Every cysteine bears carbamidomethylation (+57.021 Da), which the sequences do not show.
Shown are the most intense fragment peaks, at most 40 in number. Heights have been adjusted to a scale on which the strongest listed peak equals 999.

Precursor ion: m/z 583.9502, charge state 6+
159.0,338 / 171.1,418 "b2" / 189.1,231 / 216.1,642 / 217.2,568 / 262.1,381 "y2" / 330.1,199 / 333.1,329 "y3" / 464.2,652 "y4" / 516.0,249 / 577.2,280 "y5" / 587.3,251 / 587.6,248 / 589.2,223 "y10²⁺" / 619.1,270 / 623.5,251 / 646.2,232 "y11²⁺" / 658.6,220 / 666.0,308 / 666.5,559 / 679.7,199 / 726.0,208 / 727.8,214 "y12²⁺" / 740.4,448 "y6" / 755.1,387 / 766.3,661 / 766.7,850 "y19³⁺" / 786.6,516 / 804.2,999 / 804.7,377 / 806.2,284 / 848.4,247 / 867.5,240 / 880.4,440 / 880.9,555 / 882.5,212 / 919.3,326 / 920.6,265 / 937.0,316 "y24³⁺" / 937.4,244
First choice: GIDFKEDGNILGHKLEYN[Deamidated]YNSHNVYIMADK (possible, 40%); GIDFKEDGN[Deamidated]ILGHKLEYNYNSHNVYIMADK (unlikely, 20%); anything else (possible, 40%)

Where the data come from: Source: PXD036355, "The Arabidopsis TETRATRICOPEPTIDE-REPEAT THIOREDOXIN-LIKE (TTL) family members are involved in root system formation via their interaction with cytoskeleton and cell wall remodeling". Species of origin: Arabidopsis thaliana. Sample details: material: seedlings (2-week-old); extract: anti-GFP immunoprecipitate. Digested with trypsin. The data come from Orbitrap Fusion. Fragment tolerance: 0.5 m/z.